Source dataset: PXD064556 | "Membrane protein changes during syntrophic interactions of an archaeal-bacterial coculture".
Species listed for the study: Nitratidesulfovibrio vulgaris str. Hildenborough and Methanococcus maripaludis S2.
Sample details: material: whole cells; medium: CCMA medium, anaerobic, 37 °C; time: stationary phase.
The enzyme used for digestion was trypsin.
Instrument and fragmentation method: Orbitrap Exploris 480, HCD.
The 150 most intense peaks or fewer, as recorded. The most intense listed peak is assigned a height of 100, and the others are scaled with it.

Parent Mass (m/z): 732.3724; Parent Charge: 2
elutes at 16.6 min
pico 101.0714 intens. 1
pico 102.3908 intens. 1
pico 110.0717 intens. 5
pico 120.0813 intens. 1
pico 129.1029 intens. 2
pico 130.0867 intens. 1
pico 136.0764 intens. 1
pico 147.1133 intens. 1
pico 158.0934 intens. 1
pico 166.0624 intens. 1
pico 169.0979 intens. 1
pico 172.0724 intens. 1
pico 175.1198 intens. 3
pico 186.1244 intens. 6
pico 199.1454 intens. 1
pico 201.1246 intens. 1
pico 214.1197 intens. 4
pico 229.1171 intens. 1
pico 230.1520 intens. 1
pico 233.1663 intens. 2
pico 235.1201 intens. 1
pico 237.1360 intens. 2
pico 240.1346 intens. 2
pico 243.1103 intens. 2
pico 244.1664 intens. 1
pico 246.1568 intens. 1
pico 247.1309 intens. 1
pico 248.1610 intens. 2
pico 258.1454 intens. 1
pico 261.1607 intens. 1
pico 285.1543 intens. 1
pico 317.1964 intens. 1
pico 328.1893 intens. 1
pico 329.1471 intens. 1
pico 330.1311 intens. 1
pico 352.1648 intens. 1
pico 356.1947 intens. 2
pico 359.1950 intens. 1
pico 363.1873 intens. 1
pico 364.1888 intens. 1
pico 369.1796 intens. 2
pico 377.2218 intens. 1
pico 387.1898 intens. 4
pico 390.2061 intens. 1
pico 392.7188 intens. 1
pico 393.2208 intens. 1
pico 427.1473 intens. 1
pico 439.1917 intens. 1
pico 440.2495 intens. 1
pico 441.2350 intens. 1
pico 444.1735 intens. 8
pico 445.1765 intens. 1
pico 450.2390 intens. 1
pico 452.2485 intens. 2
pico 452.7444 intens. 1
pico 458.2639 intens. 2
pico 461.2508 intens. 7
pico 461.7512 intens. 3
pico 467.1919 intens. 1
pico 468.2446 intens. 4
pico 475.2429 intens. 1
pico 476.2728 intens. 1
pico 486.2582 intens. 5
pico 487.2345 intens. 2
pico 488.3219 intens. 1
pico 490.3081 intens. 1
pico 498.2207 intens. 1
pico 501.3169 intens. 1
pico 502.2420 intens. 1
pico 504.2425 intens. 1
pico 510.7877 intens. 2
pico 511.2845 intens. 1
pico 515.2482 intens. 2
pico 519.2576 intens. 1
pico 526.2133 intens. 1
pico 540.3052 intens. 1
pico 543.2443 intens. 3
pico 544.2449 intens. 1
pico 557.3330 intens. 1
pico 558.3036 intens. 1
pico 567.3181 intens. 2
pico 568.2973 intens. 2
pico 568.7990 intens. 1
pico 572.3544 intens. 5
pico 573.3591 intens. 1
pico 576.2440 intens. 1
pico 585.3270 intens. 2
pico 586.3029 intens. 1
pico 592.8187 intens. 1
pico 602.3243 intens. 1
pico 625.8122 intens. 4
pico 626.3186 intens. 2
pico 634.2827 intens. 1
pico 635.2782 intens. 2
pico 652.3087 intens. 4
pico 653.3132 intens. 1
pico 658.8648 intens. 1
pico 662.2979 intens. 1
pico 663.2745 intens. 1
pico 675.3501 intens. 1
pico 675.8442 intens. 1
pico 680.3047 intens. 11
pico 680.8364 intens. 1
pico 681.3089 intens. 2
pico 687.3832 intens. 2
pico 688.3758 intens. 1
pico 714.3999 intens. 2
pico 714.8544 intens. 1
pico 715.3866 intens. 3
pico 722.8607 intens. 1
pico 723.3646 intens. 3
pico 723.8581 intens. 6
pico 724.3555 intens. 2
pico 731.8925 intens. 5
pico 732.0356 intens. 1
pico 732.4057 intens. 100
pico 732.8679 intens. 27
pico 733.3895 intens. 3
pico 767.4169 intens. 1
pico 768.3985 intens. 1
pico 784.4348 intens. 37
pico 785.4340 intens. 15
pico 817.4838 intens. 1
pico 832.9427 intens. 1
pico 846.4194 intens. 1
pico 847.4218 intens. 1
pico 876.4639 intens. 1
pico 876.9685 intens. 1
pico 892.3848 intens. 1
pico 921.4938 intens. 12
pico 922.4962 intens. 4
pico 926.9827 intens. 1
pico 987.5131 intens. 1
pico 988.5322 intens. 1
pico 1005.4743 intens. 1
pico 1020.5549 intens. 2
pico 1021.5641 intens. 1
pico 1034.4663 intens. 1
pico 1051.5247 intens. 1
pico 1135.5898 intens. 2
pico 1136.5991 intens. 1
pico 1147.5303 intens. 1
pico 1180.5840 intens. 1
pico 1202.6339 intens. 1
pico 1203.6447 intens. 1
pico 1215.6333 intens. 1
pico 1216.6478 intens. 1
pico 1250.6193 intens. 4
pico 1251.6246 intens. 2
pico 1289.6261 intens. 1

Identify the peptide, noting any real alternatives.
NVDDVHPDAALAAR (0.99)

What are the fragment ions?
* 110.0717 = immonium H
* 158.0934 = y1-NH3
* 175.1198 = y1
* 186.1244 = a2
* 214.1197 = b2
* 235.1201 = HP internal
* 237.1360 = VH internal
* 246.1568 = y2
* 317.1964 = y3
* 329.1471 = b3
* 330.1311 = VDD internal
* 352.1648 = DVH internal
* 392.7188 = y8^2+
* 393.2208 = y8^2+ isotope
* 427.1473 = b4-NH3
* 444.1735 = b4
* 445.1765 = b4 isotope
* 452.2485 = y9-H2O^2+
* 461.2508 = y9^2+
* 461.7512 = y9^2+ isotope
* 467.1919 = DDVH internal
* 468.2446 = PDAAL internal
* 501.3169 = y5
* 510.7877 = y10^2+
* 511.2845 = y10^2+ isotope
* 515.2482 = a5
* 526.2133 = b5-NH3
* 543.2443 = b5
* 544.2449 = b5 isotope
* 568.2973 = y11^2+
* 568.7990 = y11^2+ isotope
* 572.3544 = y6
* 573.3591 = y6 isotope
* 625.8122 = y12^2+
* 626.3186 = y12^2+ isotope
* 652.3087 = a6
* 653.3132 = a6 isotope
* 662.2979 = b6-H2O
* 663.2745 = b6-NH3
* 675.3501 = y13^2+
* 680.3047 = b6
* 681.3089 = b6 isotope
* 687.3832 = y7
* 723.3646 = precursor-H2O^2+
* 723.8581 = precursor-NH3^2+
* 724.3555 = precursor-NH3^2+ isotope
* 784.4348 = y8
* 785.4340 = y8 isotope
* 892.3848 = b8
* 921.4938 = y9
* 922.4962 = y9 isotope
* 1020.5549 = y10
* 1021.5641 = y10 isotope
* 1034.4663 = b10
* 1135.5898 = y11
* 1136.5991 = y11 isotope
* 1250.6193 = y12
* 1251.6246 = y12 isotope
* 1289.6261 = b13

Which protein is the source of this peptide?
Tartrate dehydratase alpha subunit, putative (DVU_3264, Q726A9, Nitratidesulfovibrio vulgaris), residues 209 to 222.

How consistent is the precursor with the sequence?
The error is +9.4 ppm, given a calculated m/z of 732.3655.

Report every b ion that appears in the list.
b2, b3, b4, b5, b6, b8, b10 and b13.

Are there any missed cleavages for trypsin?
No missed sites.